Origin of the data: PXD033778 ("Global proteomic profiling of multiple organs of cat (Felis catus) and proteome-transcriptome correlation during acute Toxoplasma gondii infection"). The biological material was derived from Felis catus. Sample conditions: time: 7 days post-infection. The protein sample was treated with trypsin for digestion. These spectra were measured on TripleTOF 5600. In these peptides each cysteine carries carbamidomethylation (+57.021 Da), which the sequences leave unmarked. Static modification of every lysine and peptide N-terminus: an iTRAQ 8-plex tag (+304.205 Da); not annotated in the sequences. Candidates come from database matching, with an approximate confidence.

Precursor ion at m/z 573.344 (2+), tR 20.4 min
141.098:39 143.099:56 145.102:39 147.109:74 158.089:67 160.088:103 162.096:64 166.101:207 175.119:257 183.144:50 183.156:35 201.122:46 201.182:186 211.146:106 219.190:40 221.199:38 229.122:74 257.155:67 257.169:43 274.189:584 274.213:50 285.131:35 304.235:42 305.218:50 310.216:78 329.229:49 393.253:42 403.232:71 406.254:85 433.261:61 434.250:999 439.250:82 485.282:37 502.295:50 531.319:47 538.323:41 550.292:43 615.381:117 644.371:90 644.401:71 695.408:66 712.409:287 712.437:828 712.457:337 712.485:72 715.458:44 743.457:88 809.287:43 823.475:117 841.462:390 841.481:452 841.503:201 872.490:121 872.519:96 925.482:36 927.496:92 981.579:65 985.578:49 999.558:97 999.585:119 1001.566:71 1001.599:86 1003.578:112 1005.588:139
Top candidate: EPIVEVR
ID confidence: 99%
Competing matches: none
PTMs: only the fixed ones
Chemical formula: C44[13C]7H88N13[15N]O15
Bond coverage: 6 of 6
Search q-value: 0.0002
Measured neutral mass: 1144.673 Da
Order not shown by the fragments: none
Ion assignments: 158.089 = y1-NH3, 175.119 = y1, 274.189 = y2, 403.232 = y3, 406.254 = a1, 434.250 = b1, 502.295 = y4, 538.323 = int(PIVEV), 615.381 = y5, 644.401 = b3, 695.408 = y6-NH3, 712.437 = y6, 743.457 = b4, 872.490 = b5